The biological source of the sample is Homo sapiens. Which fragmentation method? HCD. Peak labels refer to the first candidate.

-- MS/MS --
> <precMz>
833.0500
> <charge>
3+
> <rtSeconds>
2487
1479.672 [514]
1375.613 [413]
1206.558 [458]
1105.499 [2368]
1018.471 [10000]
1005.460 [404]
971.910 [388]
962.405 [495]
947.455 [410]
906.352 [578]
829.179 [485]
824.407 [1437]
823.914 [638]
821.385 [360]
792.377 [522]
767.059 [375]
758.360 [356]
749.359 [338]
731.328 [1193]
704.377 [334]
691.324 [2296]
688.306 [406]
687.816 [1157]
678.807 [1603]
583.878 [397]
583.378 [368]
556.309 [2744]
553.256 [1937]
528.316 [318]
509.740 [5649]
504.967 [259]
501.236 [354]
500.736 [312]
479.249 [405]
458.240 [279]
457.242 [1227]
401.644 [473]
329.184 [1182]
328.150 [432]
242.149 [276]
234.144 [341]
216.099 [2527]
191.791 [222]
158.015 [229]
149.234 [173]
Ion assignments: 234.14 -> y2 +SK, 479.25 -> y5 +SSA, 691.32 -> y7 +PD, 792.38 -> y8 +T, 1018.47 -> y10 +PE, 509.74 -> y10 2+, 1105.50 -> y11 +S, 553.26 -> y11 2+, 1206.56 -> y12 +T, 216.10 -> b2 +SQ, 329.18 -> b3 +I, 457.24 -> b4 +Q, 556.31 -> b5 +V, 947.46 -> b8 +FED, 1479.67 -> b14, 500.74 -> y10-H2O 2+, 962.41 -> y19-H2O 2+, 1375.61 -> b13-NH3, 528.32 -> a5, 242.15 -> QI internal, 328.15 -> PET internal, 501.24 -> y10-H2O 2+ iso1
What it could be:
1. SQIQVFEDGADTTSPETPDSSASK (99%)
PTMs: none; Mass error: +5.7 ppm; Explained intensity: 74%; Cleavages seen: 12 of 23; Protein match: Dynactin subunit 1 (DCTN1, Q14203); Protein positions: 92-115; Species: Homo sapiens; Precursor neutral mass: 2496.128 Da